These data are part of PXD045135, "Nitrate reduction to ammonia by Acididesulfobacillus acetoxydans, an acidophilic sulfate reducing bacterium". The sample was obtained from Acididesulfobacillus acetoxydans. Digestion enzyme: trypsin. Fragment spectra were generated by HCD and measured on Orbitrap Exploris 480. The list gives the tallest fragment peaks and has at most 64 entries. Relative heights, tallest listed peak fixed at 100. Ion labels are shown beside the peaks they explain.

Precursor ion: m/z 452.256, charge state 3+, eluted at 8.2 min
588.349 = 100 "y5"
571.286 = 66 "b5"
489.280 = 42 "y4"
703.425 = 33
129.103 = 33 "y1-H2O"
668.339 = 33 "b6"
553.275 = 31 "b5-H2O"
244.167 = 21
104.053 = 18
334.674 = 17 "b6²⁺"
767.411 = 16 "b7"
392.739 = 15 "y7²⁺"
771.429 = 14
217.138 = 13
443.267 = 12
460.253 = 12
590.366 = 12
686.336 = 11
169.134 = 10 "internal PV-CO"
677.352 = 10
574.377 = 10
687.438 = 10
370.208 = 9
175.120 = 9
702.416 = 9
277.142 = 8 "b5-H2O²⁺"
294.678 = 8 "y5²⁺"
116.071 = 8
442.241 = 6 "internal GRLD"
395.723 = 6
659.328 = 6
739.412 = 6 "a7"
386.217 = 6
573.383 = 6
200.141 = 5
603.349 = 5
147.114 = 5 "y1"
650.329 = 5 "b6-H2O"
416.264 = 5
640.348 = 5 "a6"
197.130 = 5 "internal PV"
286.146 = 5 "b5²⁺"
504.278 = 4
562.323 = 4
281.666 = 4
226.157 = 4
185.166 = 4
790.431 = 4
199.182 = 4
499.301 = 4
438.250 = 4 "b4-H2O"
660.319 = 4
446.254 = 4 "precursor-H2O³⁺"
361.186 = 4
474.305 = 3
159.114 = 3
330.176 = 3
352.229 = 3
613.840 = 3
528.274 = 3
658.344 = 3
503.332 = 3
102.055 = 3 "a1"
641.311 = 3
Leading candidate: EGRLDPVVGREK - 0.90
Modified residues: none; Calculated mass: 1353.7365 Da; Bond coverage: 5 of 11; Source protein: ATP-dependent Clp protease ATP-binding subunit signature (DEACI_0692, A0A8S0VVS2); Protein's organism: Acididesulfobacillus acetoxydans; Neutral mass: 1353.746 Da; Order not fixed by the main ion series: E1-D5, G9-E11